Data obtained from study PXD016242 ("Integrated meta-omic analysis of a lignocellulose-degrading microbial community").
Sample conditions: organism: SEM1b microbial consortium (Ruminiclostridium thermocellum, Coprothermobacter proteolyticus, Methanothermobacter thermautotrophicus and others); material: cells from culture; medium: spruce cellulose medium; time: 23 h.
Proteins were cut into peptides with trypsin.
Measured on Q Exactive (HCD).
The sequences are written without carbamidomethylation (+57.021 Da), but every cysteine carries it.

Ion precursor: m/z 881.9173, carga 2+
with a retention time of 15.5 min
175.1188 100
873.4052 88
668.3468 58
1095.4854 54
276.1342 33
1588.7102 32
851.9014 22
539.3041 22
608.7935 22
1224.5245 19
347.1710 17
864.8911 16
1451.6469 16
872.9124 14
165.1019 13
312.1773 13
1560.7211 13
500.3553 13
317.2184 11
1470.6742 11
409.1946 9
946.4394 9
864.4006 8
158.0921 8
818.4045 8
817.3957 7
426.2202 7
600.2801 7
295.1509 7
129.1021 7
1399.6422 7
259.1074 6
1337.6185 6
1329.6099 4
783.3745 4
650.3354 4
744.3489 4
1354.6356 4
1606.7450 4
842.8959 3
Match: FQAAENRYDEINHR [confident]
Molecular formula: C75H111N25O25
Precursor mass error: +1.0 ppm
Matched intensity: 84%
Bond coverage: 10 of 13
From protein: Peptide chain release factor 1 (prfA, A3DIL4)
Residues: 5-18
Stretches of unproven order: F1-Q2, A4-E5, N6-R7
Marked peaks: y1-NH3+ 158.0921, y1+ 175.1188, b2-NH3+ 259.1074, b2+ 276.1342, y2-NH3+ 295.1509, y2+ 312.1773, b3+ 347.1710, y3+ 426.2202, y4+ 539.3041, y9-NH3++ 600.2801, y9++ 608.7935, y5-H2O+ 650.3354, y5+ 668.3468, y12++ 744.3489, y6+ 783.3745, b7+ 817.3957, b7+ isotope 818.4045, p-H2O++ 872.9124, p-NH3++ 873.4052, y7+ 946.4394, b9+ 1095.4854, b10+ 1224.5245, b11+ 1337.6185, y11-NH3+ 1399.6422, b12+ 1451.6469, y12-NH3+ 1470.6742, a13+ 1560.7211, b13+ 1588.7102